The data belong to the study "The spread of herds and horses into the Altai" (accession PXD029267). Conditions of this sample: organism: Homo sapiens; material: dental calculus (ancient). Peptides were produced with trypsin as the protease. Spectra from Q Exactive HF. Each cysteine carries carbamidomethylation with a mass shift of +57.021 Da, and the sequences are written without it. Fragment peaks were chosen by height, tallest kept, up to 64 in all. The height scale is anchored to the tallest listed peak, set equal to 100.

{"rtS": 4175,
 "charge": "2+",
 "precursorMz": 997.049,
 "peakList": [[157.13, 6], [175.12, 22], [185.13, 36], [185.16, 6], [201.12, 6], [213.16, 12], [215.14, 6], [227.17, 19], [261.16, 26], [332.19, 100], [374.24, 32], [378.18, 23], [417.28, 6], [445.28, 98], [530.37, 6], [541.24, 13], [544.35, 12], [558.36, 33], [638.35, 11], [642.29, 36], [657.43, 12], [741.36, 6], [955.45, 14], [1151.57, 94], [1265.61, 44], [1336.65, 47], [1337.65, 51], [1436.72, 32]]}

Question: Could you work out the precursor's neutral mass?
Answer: 1992.083 Da, calculated as (m/z − 1.00728) × 2.

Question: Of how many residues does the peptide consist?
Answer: 18 residues in total.

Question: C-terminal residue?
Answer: Lysine, K.

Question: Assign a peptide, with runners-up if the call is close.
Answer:
1) AIFLLVANPVDVVTYCAK (0.99)

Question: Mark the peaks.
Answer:
* 157.13 = a2
* 185.13 = b2
* 185.16 = LV-CO internal
* 201.12 = y2-NH3
* 213.16 = LV internal
* 227.17 = LL internal
* 261.16 = IF internal
* 332.19 = b3
* 374.24 = IFL internal
* 378.18 = y3
* 417.28 = a4
* 445.28 = b4
* 530.37 = a5
* 541.24 = y4
* 558.36 = b5
* 642.29 = y5
* 657.43 = b6
* 741.36 = y6
* 955.45 = y8
* 1151.57 = y10
* 1265.61 = y11
* 1336.65 = y12
* 1337.65 = y12 13C

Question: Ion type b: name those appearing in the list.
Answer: b2, b3, b4, b5 and b6.

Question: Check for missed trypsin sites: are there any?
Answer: It has none.

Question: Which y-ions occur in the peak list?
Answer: y3, y4, y5, y6, y8, y10, y11 and y12.